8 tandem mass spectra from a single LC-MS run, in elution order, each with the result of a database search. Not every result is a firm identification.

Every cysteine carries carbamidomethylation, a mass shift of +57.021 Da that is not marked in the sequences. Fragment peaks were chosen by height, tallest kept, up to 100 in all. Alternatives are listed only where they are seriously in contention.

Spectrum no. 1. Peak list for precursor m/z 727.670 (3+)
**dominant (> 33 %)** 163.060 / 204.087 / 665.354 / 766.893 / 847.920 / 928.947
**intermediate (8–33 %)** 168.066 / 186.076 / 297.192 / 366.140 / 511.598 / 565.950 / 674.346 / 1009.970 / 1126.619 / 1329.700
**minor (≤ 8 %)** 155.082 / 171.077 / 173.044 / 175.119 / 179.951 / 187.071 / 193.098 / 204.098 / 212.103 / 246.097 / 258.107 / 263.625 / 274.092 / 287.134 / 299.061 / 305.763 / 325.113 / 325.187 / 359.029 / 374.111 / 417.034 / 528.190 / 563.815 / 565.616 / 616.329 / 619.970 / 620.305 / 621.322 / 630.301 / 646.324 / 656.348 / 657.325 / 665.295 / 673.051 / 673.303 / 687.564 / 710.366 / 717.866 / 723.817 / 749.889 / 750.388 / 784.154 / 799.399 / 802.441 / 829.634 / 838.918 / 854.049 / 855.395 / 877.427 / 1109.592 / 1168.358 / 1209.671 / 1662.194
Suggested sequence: GPGIKPN[Glycan:HexNAc2Hex4]QTSK [very likely]
Explained intensity: 74%; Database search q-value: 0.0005; Order not shown by the fragments: G1-P2, P6-K11
Ions assigned:
| m/z | ion |
|---|---|
| 155.082 | b2+ |
| 168.066 | oxonium HexNAc-2H2O |
| 186.076 | oxonium HexNAc-H2O |
| 204.087 | oxonium HexNAc |
| 212.103 | b3+ |
| 297.192 | a4+ |
| 325.187 | b4+ |
| 366.140 | oxonium HexHexNAc |
| 511.598 | Y2+++ |
| 528.190 | oxonium Hex2HexNAc |
| 563.815 | Y0++ |
| 565.616 | Y3+++ |
| 565.950 | Y3+++ isotope |
| 657.325 | y6-NH3+ |
| 665.354 | Y1++ |
| 674.346 | y6+ |
| 766.893 | Y2++ |
| 802.441 | y7+ |
| 847.920 | Y3++ |
| 928.947 | Y4++ |
| 1009.970 | Y5++ |
| 1126.619 | Y0+ |
| 1329.700 | Y1+ |

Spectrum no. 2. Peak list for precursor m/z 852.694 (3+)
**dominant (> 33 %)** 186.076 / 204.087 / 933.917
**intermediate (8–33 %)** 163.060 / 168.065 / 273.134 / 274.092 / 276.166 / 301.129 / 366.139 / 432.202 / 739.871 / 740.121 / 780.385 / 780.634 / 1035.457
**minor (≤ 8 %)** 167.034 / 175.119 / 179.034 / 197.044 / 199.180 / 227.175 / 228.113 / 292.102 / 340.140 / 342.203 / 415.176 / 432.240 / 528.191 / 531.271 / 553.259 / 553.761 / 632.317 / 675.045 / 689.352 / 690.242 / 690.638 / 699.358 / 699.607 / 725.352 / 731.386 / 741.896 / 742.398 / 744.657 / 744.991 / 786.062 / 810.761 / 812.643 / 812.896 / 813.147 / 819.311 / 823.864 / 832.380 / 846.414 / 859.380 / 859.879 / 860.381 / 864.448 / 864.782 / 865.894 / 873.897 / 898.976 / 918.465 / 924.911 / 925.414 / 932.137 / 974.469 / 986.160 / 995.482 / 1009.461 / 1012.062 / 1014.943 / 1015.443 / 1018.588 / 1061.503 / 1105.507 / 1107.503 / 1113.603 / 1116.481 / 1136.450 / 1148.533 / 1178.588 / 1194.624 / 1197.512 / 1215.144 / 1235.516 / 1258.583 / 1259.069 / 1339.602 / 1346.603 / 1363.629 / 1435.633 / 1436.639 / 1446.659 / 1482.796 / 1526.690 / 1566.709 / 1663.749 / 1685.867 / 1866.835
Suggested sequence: HYTNSSQDVTVPCR, glycosylated (about 892 Da of glycan, composition uncertain) [very likely]
Ions assigned:
| m/z | ion |
|---|---|
| 168.065 | oxonium HexNAc-2H2O |
| 175.119 | y1+ |
| 186.076 | oxonium HexNAc-H2O |
| 204.087 | oxonium HexNAc |
| 273.134 | a2+ |
| 301.129 | b2+ |
| 366.139 | oxonium HexHexNAc |
| 415.176 | y3-NH3+ |
| 432.202 | y3+ |
| 528.191 | oxonium Hex2HexNAc |
| 531.271 | y4+ |
| 632.317 | y5+ |
| 690.638 | Y2+++ |
| 731.386 | y6+ |
| 744.657 | Y3+++ |
| 744.991 | Y3+++ isotope |
| 832.380 | Y0++ |
| 846.414 | y7+ |
| 933.917 | Y1++ |
| 974.469 | y8+ |
| 1035.457 | Y2++ |
| 1061.503 | y9+ |
| 1148.533 | y10+ |
| 1197.512 | Y4++ |
| 1346.603 | y12-NH3+ |
| 1363.629 | y12+ |
| 1526.690 | y13+ |
| 1663.749 | Y0+ |
| 1866.835 | Y1+ |

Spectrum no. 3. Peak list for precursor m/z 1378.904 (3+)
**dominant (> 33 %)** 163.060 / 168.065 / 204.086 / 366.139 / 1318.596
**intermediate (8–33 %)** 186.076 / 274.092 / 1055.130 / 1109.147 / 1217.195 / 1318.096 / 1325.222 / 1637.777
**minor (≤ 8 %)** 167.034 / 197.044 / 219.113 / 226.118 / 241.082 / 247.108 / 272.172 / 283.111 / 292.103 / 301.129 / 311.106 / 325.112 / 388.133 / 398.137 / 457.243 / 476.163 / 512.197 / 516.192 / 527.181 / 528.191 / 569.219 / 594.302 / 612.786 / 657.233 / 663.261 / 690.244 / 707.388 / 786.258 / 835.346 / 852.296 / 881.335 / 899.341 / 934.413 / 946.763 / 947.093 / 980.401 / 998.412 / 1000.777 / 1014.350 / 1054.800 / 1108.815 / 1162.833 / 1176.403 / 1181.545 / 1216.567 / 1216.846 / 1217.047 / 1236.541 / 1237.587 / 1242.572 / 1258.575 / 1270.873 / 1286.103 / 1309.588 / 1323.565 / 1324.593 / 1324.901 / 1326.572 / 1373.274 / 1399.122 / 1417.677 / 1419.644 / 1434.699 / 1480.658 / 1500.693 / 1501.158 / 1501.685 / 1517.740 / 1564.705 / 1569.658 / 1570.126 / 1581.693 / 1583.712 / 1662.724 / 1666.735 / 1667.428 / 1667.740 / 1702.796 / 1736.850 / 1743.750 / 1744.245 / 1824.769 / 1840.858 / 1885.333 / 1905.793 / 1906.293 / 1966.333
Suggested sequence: M[Oxidation]YSEGSDIVPQSNETALHYFK with an N-glycan of about 1703 Da, composition not settled [very likely]
Ions assigned:
| m/z | ion |
|---|---|
| 168.065 | oxonium HexNAc-2H2O |
| 186.076 | oxonium HexNAc-H2O |
| 204.086 | oxonium HexNAc |
| 226.118 | int. PQ |
| 247.108 | b2-CH4SO+ |
| 283.111 | a2+ |
| 301.129 | int. HY |
| 311.106 | b2+ |
| 366.139 | oxonium HexHexNAc |
| 398.137 | b3+ |
| 457.243 | y3+ |
| 527.181 | b4+ |
| 528.191 | oxonium Hex2HexNAc |
| 594.302 | y4+ |
| 707.388 | y5+ |
| 786.258 | b7+ |
| 835.346 | b8-CH4SO+ |
| 881.335 | b8-H2O+ |
| 899.341 | b8+ |
| 934.413 | b9-CH4SO+ |
| 946.763 | Y2+++ |
| 980.401 | b9-H2O+ |
| 998.412 | b9+ |
| 1000.777 | Y3+++ |
| 1054.800 | Y4+++ |
| 1055.130 | Y4+++ isotope |
| 1108.815 | Y5+++ |
| 1109.147 | Y5+++ isotope |
| 1216.567 | Y0++ |
| 1318.096 | Y1++ |
| 1318.596 | Y1++ isotope |
| 1417.677 | y12-NH3+ |
| 1419.644 | Y2++ |
| 1434.699 | y12+ |
| 1581.693 | Y4++ |
| 1662.724 | Y5++ |

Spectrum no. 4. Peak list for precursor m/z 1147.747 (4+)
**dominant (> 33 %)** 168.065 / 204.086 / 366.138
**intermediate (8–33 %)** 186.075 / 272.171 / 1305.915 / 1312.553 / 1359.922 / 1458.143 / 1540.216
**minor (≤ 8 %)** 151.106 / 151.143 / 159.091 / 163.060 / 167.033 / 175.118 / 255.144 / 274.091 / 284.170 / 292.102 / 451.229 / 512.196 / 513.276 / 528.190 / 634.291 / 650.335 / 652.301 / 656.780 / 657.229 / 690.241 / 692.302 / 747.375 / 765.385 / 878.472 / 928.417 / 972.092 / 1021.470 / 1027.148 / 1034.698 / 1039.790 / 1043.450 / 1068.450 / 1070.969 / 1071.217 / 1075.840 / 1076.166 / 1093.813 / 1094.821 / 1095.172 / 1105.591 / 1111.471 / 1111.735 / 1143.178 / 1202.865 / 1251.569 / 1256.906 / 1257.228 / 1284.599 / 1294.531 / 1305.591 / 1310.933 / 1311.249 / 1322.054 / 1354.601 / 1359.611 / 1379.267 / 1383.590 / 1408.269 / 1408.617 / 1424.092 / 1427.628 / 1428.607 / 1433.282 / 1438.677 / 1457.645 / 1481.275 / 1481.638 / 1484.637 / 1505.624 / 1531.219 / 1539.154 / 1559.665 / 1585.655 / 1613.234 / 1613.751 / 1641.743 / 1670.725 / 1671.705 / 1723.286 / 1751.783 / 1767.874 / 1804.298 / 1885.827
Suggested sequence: AEIHGGSLINLTWTAPGDDYDHGTAHK, glycosylated (about 1712 Da of glycan, composition uncertain) [very likely]
Ions assigned:
| m/z | ion |
|---|---|
| 159.091 | imm W |
| 168.065 | oxonium HexNAc-2H2O |
| 186.075 | oxonium HexNAc-H2O |
| 204.086 | oxonium HexNAc |
| 284.170 | y2+ |
| 366.138 | oxonium HexHexNAc |
| 451.229 | b4+ |
| 512.196 | oxonium HexHexNAcFuc |
| 513.276 | y5+ |
| 528.190 | oxonium Hex2HexNAc |
| 634.291 | b7-H2O+ |
| 650.335 | y6+ |
| 652.301 | b7+ |
| 656.780 | y12++ |
| 692.302 | y13++ |
| 747.375 | b8-H2O+ |
| 765.385 | b8+ |
| 878.472 | b9+ |
| 928.417 | y8+ |
| 1027.148 | Y1+++ |
| 1043.450 | y9+ |
| 1075.840 | Y1+Fuc+++ |
| 1076.166 | Y1+Fuc+++ isotope |
| 1105.591 | b11+ |
| 1202.865 | Y4+++ |
| 1256.906 | Y5+++ |
| 1294.531 | y12-H2O+ |
| 1312.553 | y12+ |
| 1383.590 | y13+ |
| 1438.677 | Y0++ |
| 1484.637 | y14+ |
| 1540.216 | Y1++ |
| 1613.234 | Y1+Fuc++ |
| 1641.743 | Y2++ |
| 1670.725 | y15+ |

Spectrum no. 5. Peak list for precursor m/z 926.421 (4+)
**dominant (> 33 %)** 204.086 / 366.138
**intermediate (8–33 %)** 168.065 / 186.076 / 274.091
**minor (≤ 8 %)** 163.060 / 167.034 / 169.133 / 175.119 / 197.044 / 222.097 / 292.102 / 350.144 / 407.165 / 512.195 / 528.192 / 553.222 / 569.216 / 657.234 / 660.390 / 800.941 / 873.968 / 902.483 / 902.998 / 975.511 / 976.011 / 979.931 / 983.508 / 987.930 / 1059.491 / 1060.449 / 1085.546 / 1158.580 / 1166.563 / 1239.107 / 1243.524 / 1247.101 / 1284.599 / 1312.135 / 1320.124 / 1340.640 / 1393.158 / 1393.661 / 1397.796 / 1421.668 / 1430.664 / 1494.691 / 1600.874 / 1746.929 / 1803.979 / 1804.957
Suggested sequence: no peptide assigned

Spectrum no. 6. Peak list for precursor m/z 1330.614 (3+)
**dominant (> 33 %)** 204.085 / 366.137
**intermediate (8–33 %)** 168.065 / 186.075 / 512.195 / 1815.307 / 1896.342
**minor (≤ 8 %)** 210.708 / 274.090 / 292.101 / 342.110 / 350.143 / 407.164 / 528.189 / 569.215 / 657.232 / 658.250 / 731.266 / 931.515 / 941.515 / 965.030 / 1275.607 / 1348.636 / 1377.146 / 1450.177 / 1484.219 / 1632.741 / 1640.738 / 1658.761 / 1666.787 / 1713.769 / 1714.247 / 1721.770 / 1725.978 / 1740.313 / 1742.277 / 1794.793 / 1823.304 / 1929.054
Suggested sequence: no peptide assigned

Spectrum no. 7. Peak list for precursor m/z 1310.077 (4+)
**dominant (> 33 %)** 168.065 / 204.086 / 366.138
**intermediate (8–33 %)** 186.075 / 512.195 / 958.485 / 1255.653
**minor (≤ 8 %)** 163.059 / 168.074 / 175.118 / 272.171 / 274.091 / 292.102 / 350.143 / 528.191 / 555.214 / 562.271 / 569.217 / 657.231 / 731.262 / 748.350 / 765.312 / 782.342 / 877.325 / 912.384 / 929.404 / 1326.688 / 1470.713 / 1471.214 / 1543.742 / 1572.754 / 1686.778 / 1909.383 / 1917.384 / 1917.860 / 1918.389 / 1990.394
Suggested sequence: NPNNDQVFPNGTLAPSIPIWGGSWR plus an N-glycan near 2499 Da; its composition is open, taking the precursor as the M+1 isotope peak [very likely]
Ions assigned:
| m/z | ion |
|---|---|
| 168.065 | oxonium HexNAc-2H2O |
| 175.118 | y1+ |
| 186.075 | oxonium HexNAc-H2O |
| 204.086 | oxonium HexNAc |
| 366.138 | oxonium HexHexNAc |
| 512.195 | oxonium HexHexNAcFuc |
| 528.191 | oxonium Hex2HexNAc |
| 555.214 | b5+ |
| 562.271 | y5+ |
| 748.350 | y6+ |
| 765.312 | b7-NH3+ |
| 782.342 | b7+ |
| 912.384 | b8-NH3+ |
| 929.404 | b8+ |
| 958.485 | y8+ |
| 1255.653 | y11+ |
| 1326.688 | y12+ |
| 1470.713 | Y1++ |
| 1471.214 | Y1++ isotope |
| 1543.742 | Y1+Fuc++ |

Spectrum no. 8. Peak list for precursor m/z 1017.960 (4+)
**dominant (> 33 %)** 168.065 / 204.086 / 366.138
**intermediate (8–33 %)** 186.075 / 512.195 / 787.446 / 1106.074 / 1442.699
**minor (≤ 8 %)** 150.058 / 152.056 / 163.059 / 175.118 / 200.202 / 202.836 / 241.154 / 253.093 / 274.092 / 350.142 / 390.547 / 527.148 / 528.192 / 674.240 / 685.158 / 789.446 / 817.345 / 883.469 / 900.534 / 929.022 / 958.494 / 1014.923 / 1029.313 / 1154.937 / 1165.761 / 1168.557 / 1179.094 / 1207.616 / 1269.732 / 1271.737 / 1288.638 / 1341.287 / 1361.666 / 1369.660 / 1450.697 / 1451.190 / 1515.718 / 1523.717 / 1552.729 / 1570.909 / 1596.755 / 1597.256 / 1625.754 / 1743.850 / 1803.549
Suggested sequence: DHNATSILQQLPLLSAMR with an N-glycan of about 2061 Da, composition not settled [very likely]
Ions assigned:
| m/z | ion |
|---|---|
| 168.065 | oxonium HexNAc-2H2O |
| 175.118 | y1+ |
| 186.075 | oxonium HexNAc-H2O |
| 204.086 | oxonium HexNAc |
| 253.093 | b2+ |
| 366.138 | oxonium HexHexNAc |
| 512.195 | oxonium HexHexNAcFuc |
| 528.192 | oxonium Hex2HexNAc |
| 787.446 | y7+ |
| 900.534 | y8+ |
| 1106.074 | Y1++ |
| 1179.094 | Y1+Fuc++ |
| 1207.616 | Y2++ |
| 1269.732 | y11+ |
| 1288.638 | Y3++ |
| 1369.660 | Y4++ |
| 1450.697 | Y5++ |
| 1451.190 | Y5++ isotope |
| 1570.909 | y14+ |

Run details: Protease: trypsin. The fragmentation method was HCD.